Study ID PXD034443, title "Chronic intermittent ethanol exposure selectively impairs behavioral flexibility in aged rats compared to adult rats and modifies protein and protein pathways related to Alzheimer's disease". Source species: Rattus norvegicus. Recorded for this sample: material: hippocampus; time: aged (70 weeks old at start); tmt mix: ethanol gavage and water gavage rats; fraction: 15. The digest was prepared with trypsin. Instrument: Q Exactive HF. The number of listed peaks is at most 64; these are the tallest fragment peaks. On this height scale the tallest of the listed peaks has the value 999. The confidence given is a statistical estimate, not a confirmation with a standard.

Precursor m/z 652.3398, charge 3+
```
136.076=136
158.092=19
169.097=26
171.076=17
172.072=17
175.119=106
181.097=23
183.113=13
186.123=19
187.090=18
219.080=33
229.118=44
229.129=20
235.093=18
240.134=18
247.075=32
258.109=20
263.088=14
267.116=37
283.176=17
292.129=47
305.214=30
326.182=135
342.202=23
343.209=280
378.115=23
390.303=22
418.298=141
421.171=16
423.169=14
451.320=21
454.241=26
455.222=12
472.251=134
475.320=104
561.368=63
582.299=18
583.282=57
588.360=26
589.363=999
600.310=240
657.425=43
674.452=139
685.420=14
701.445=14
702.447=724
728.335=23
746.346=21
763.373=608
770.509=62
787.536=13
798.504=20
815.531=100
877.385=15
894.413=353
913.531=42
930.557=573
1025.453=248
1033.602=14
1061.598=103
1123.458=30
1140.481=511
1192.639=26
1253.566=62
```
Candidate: [+304.2071]-LGNLLDMMYQEPAR
Match probability: 99%
Close rivals: none close
Modified residues: a TMTpro tag on the N-terminus; Elemental formula: C79[13C]7H140N20[15N]2O25S2; Calculated mass: 1953.9977 Da; Precursor error: -0.1 ppm; Share of listed intensity explained: 95%; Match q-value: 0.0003
Identified fragments:
```
136.076=136 <imm(Y)>
158.092=19 <y1-NH3>
169.097=26 <internal PA>
171.076=17 <none>
172.072=17 <internal GN>
175.119=106 <y1>
181.097=23 <none>
183.113=13 <none>
186.123=19 <none>
187.090=18 <none>
219.080=33 <internal DM-CO>
229.118=44 <internal LD>
229.129=20 <y2-NH3>
235.093=18 <internal MM-CO>
240.134=18 <none>
247.075=32 <internal DM>
258.109=20 <internal QE>
263.088=14 <internal MM>
267.116=37 <none>
283.176=17 <none>
292.129=47 <internal YQ>
305.214=30 <intact tag>
326.182=135 <y3-NH3>
342.202=23 <internal LLD>
343.209=280 <y3>
378.115=23 <internal DMM>
390.303=22 <a1>
418.298=141 <b1>
421.171=16 <internal YQE>
423.169=14 <internal MYQ>
451.320=21 <none>
454.241=26 <y4-H2O>
455.222=12 <y4-NH3>
472.251=134 <y4>
475.320=104 <b2>
561.368=63 <a3>
582.299=18 <y5-H2O>
583.282=57 <y5-NH3>
588.360=26 <none>
589.363=999 <b3>
600.310=240 <y5>
657.425=43 <none>
674.452=139 <a4>
685.420=14 <b4-NH3>
701.445=14 <none>
702.447=724 <b4>
728.335=23 <none>
746.346=21 <y6-NH3>
763.373=608 <y6>
770.509=62 <none>
787.536=13 <a5>
798.504=20 <b5-NH3>
815.531=100 <b5>
877.385=15 <y7-NH3>
894.413=353 <y7>
913.531=42 <b6-NH3>
930.557=573 <b6>
1025.453=248 <y8>
1033.602=14 <a7>
1061.598=103 <b7>
1123.458=30 <y9-NH3>
1140.481=511 <y9>
1192.639=26 <b8>
1253.566=62 <y10>
```